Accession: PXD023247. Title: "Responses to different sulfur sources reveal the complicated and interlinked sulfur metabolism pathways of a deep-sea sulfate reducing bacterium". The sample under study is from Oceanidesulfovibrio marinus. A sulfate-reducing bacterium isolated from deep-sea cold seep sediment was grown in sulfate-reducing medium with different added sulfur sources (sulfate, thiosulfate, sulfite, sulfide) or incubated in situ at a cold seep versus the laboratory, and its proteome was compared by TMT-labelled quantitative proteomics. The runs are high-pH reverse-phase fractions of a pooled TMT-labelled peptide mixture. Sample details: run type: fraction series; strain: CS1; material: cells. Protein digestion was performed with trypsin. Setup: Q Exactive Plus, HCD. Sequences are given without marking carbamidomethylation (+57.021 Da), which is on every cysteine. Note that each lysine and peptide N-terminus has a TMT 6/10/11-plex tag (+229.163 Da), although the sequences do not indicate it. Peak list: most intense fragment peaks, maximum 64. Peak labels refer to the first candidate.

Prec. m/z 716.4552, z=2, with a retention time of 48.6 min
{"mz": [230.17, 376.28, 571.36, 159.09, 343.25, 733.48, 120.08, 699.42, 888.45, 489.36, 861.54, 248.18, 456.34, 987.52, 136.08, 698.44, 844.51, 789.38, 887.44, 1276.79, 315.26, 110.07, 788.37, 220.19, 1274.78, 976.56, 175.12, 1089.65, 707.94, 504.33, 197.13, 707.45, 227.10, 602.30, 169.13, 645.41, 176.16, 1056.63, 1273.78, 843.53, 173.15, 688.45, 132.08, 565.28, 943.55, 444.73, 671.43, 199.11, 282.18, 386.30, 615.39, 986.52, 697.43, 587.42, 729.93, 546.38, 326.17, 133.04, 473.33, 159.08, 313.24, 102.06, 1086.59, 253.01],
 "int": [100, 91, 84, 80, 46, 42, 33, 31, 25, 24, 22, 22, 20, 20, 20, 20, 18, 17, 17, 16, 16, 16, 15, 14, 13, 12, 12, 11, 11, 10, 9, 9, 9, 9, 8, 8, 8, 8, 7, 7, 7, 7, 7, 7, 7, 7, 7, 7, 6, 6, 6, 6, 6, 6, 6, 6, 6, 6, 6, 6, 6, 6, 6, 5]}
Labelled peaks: 120.08 is imm F, 230.17 is intact tag, 315.26 is a1, 343.25 is b1, 376.28 is y1, 456.34 is b2, 489.36 is y2, 571.36 is b3, 671.43 is a4, 699.42 is b4, 707.45 is parent-18(2+), 707.94 is parent-17(2+), 733.48 is y4, 844.51 is y5-17, 861.54 is y5, 943.55 is b6, 976.56 is y6, 1056.63 is b7, 1089.65 is y7
Likeliest peptide: LLDQPFIK
Certainty: 0.99
Monoisotopic mass: 1430.8903 Da
Precursor mass error: +3.9 ppm
Cleavages seen: 6 of 7
Order not fixed by the main ion series: P5-F6